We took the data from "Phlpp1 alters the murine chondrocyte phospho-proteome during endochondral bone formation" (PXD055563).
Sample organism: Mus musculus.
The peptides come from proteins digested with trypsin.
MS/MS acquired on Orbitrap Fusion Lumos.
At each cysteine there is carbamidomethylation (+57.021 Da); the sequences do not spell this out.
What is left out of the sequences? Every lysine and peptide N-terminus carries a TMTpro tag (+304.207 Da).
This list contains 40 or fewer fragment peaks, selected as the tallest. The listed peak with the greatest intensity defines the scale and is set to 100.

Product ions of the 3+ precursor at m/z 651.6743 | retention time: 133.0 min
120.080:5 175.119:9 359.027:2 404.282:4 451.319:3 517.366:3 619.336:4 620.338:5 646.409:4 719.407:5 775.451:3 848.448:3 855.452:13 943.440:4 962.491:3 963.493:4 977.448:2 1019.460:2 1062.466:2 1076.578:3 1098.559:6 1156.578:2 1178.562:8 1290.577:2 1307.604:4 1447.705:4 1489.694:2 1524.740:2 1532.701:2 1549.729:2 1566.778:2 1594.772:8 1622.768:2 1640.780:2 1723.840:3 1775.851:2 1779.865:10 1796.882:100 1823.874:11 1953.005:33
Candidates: {"VIEEVSDMFAFIAR plus a sodium ion in place of a proton (+21.982 Da), site not determined": 0.90}
Species: Mus musculus
Fragment matches:
120.080 5 immonium F
175.119 9 y1
359.027 2 unknown
404.282 4 b1
451.319 3 unknown
517.366 3 b2
619.336 4 unknown
620.338 5 unknown
646.409 4 b3
719.407 5 unknown
775.451 3 b4
848.448 3 unknown
855.452 13 y7
943.440 4 unknown
962.491 3 unknown
963.493 4 unknown
977.448 2 unknown
1019.460 2 unknown
1062.466 2 y9-NH3
1076.578 3 unknown
1098.559 6 b7
1156.578 2 unknown
1178.562 8 y10
1290.577 2 y11-NH3
1307.604 4 y11
1447.705 4 b10
1489.694 2 unknown
1524.740 2 unknown
1532.701 2 y13-NH3
1549.729 2 y13
1566.778 2 a11
1594.772 8 b11
1622.768 2 unknown
1640.780 2 unknown
1723.840 3 unknown
1775.851 2 unknown
1779.865 10 unknown
1796.882 100 unknown
1823.874 11 unknown
1953.005 33 prec